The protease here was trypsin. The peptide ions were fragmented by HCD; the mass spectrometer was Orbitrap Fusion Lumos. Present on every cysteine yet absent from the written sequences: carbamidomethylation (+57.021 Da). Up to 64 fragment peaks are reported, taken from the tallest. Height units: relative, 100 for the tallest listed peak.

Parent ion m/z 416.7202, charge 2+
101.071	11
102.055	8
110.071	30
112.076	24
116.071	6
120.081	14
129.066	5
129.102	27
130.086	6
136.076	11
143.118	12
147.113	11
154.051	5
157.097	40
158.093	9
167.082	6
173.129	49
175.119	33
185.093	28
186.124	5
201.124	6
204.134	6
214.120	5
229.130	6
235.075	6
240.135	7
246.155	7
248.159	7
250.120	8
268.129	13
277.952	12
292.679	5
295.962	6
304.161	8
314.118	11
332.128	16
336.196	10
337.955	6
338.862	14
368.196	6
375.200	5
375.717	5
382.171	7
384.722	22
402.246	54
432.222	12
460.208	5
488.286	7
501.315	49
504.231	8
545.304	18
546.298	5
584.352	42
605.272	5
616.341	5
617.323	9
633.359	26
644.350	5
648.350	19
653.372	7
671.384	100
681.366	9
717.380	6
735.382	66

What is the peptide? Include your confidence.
{"PSM[+15.9949]VGVAR": 0.99}

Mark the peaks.
- y7-64, 671.384
- y7, 735.382
- y4, 402.246
- y5, 501.315
- y6-64, 584.352
- a2, 157.097
- y1, 175.119
- b2, 185.093
- parent-64^2, 384.722
- y6, 648.350
- b3, 332.128
- b3-64, 268.129
- b3-18, 314.118
- y7-64^2, 336.196
- y1-17, 158.093
- y2, 246.155
- y2-17, 229.130
- y7^2, 368.196
- b2-18, 167.082